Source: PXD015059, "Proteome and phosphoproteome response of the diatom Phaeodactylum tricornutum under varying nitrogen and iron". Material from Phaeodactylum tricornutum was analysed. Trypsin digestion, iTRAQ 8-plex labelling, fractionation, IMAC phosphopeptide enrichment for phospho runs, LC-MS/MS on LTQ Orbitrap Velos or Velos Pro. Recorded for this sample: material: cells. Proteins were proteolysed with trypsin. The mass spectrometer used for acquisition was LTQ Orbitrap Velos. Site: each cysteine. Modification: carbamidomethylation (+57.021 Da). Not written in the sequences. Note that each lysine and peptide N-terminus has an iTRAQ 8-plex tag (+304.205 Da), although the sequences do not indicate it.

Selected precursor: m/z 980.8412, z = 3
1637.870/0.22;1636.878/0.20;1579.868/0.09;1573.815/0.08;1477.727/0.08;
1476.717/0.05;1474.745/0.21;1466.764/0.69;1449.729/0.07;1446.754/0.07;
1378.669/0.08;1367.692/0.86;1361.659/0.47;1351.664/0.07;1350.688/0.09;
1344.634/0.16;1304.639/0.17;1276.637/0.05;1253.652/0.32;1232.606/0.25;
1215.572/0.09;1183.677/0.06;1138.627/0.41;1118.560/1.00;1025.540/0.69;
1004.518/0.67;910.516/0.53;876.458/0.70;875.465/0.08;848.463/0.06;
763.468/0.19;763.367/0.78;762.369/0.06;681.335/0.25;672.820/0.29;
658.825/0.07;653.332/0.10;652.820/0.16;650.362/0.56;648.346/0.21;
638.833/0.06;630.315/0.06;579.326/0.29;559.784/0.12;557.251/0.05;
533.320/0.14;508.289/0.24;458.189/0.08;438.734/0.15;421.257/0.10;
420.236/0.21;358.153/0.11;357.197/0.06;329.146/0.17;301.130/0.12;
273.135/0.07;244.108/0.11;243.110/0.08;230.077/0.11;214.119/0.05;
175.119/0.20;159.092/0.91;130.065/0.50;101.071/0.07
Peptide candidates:
1. DIDDIQNWGIVNDIDFIAASFVR (prob. 99%)
Molecular formula: C126[13C]7H202N33[15N]O41 | Error: +1.6 ppm | Organism: Phaeodactylum tricornutum | Stretches of unproven order: F16-I17, F21-V22
Assignments: y1 at 175.119; y3 at 421.257; y4 at 508.289; y5 at 579.326; y6 at 650.362; y8 at 910.516; y9 at 1025.540; y10 at 1138.627; y11 at 1253.652; y12 at 1367.692; y13 at 1466.764; y14 at 1579.868; y15 at 1636.878; b1 at 420.236; b2 at 533.320; b3 at 648.346; b4 at 763.367; b5 at 876.458; b6 at 1004.518; b7 at 1118.560; b8 at 1304.639; b9 at 1361.659; b10 at 1474.745; b11 at 1573.815; y12-NH3 at 1350.688; y13-NH3 at 1449.729; b9-NH3 at 1344.634; a5 at 848.463; a10 at 1446.754; internal VN at 214.119; internal ND at 230.077; internal QN at 243.110; internal WG at 244.108; internal NW-CO at 273.135; internal NW at 301.130; internal VND at 329.146; internal NWG at 358.153; internal NDID at 458.189; imm Q at 101.071; imm W at 159.092; y15 13C at 1637.870